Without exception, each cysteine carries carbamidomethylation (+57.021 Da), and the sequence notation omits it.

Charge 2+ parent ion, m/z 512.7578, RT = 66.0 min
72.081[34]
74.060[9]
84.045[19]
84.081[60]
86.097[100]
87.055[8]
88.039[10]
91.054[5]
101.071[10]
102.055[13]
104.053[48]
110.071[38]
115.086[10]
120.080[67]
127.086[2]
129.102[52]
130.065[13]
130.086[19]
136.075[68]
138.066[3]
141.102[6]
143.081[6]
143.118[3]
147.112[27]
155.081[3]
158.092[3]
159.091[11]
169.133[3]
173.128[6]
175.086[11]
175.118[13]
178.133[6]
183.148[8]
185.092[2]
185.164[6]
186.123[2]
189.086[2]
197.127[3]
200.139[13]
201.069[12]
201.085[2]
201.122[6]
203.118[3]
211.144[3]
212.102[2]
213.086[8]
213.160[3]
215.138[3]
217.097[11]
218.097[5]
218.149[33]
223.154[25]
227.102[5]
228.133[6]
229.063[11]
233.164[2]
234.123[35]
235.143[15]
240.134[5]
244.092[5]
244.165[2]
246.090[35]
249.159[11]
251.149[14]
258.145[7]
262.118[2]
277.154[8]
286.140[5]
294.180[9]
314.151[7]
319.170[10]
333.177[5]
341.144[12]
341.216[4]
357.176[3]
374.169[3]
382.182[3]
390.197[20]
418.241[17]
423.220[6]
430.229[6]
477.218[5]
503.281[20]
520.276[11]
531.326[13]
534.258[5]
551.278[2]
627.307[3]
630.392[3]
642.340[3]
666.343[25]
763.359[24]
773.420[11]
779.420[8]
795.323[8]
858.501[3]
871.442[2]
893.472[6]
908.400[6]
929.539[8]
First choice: MNIYIGDAK
Estimated probability: 99%
Other contenders: n/a
Theoretical neutral mass: 1023.5059 Da
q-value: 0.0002
Order not fixed by the main ion series: none
Marked peaks: immonium K-NH3 at 84.081, immonium L/I at 86.097, immonium N at 87.055, immonium D at 88.039, immonium M at 104.053, y1-H2O at 129.102, y1-NH3 at 130.086, immonium Y at 136.075, y1 at 147.112, y2-H2O at 200.139, y2-NH3 at 201.122, a2 at 218.097, y2 at 218.149, b2-NH3 at 229.063, internal GDA at 244.092, b2 at 246.090, internal IGD at 286.140, y3 at 333.177, internal IGDA at 357.176, y4 at 390.197, y5 at 503.281, y6 at 666.343, y7 at 779.420, y8 at 893.472

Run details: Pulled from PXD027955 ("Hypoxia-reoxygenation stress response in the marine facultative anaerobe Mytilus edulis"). Organism of origin: Mytilus edulis. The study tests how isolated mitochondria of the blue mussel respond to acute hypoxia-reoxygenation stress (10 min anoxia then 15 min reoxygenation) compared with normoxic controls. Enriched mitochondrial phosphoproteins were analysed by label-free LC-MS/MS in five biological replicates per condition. Sample details: material: digestive gland mitochondria; extract: phosphoprotein enrichment; treatment: normoxic control. For digestion, trypsin was used. Spectra from Q Exactive.